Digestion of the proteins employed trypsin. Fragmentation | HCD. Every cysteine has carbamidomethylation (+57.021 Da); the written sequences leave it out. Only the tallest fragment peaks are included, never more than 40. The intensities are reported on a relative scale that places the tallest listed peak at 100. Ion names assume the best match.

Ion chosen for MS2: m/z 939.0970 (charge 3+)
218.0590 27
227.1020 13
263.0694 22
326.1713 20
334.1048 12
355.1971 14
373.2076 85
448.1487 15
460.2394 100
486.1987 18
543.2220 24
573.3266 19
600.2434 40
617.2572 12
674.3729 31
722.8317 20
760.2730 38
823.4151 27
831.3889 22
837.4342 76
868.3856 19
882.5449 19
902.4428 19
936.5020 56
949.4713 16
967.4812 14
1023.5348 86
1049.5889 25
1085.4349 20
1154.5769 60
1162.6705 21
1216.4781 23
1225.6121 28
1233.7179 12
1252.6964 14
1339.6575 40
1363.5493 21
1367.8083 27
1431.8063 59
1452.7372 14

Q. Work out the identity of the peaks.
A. 373.2076 y3; 460.2394 y4; 573.3266 y5; 674.3729 y6; 837.4342 y7; 936.5020 y8; 1023.5348 y9; 1154.5769 y10; 1225.6121 y11; 1339.6575 y12; 1452.7372 y13; 218.0590 b2; 600.2434 b6; 760.2730 b7; 1085.4349 b10; 1216.4781 b11; 1363.5493 b12; 355.1971 y3-H2O; 227.1020 int. PE; 326.1713 int. PLD; 486.1987 int. CPLD; 543.2220 int. PDGLC

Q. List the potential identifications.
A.
  GCPDGLCPLDMFLNAMSVYTLSPEK, probability 99%

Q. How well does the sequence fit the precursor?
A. Computed m/z 939.0985, giving -1.6 ppm error.

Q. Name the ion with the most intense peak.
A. It is y4 at m/z 460.2394: the last 4 residues (SPEK), charge 1+.